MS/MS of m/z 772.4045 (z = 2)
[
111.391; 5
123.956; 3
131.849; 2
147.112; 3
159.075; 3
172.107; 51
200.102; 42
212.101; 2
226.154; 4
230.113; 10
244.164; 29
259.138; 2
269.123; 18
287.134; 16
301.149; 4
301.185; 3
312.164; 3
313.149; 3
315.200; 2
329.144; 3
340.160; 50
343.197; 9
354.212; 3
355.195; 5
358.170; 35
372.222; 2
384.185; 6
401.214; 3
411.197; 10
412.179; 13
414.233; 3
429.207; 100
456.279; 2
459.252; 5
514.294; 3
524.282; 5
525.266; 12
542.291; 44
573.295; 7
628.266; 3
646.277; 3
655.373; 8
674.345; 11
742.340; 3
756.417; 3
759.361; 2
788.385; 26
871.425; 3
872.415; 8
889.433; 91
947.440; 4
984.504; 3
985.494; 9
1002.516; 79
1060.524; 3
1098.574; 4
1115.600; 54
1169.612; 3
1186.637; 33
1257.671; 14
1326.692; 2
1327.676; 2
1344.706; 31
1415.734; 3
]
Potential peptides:
1. [Carbamidomethyl]-AASAALITNTNSQPK (prob. 55%)
2. something else (prob. 45%)
Neutral mass: 1542.794 Da
Ions assigned:
* 429.207 = b5
* 889.433 = y8
* 1002.516 = y9
* 1115.600 = y10
* 172.107 = a2
* 340.160 = b4-H2O
* 542.291 = b6
* 200.102 = b2
* 358.170 = b4
* 1186.637 = y11
* 1344.706 = y13
* 244.164 = y2
* 788.385 = y7
* 269.123 = b3-H2O
* 287.134 = b3
* 1257.671 = y12
* 674.345 = y6
* 411.197 = b5-H2O
* 230.113 = internal-ASA
* 343.197 = internal-SAAL
* 985.494 = y9-NH3
* 655.373 = b7
* 573.295 = y5
* 459.252 = y4
* 524.282 = b6-H2O
* 355.195 = y3-NH3
* 1098.574 = y10-NH3
* 301.149 = internal-ASAA
* 226.154 = y2-H2O
* 147.112 = y1
* 514.294 = a6
* 756.417 = b8
* 871.425 = y8-H2O
* 354.212 = y3-H2O
* 401.214 = a5
* 984.504 = y9-H2O
* 1169.612 = y11-NH3
* 1415.734 = y14
* 159.075 = internal-AS
* 313.149 = internal-SQP
* 212.101 = internal-ASA-H2O
* 259.138 = a3
* 372.222 = y3
* 1327.676 = y13-NH3
* 1326.692 = y13-H2O

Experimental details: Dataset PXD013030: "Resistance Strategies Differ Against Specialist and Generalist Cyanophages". Conditions of this sample: organism: Synechococcus; treatment: cyanophage infection. Digestion: trypsin. Setup: Q Exactive, HCD.